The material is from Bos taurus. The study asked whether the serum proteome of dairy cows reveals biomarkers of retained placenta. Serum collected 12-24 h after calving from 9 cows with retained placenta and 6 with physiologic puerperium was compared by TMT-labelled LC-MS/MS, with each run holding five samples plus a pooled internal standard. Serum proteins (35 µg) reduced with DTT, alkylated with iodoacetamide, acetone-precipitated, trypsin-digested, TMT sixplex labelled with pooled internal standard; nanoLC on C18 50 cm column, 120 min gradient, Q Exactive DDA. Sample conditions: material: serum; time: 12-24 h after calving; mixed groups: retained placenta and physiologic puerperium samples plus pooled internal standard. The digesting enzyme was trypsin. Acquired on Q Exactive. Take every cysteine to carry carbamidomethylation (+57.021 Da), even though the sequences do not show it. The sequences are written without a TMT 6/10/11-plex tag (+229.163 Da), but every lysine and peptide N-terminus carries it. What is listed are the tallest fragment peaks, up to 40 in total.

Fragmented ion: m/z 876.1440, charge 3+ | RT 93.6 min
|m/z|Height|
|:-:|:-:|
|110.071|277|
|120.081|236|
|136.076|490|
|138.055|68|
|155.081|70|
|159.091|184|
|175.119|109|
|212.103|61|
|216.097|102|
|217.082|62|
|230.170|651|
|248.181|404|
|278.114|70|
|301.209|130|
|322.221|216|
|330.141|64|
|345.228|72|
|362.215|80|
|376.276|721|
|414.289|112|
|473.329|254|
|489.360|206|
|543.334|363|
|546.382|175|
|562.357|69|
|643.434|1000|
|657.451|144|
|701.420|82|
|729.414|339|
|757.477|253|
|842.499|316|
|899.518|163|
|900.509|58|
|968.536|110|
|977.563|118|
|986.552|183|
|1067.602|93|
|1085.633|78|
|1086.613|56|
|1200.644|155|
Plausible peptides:
#1 ALEWLGSTWSFGSAFNPGLK: moderate
Interpreted peaks:
mz,ion
120.081,imm F
155.081,int PG
159.091,imm W
212.103,int NP
216.097,int GSA
230.170,cleaved tag
301.209,b1
322.221,y4^2
376.276,y1
414.289,b2
489.360,y2
543.334,b3
546.382,y3
643.434,y4
701.420,a4
729.414,b4
757.477,y5
842.499,b5
899.518,b6
968.536,b7-H2O
986.552,b7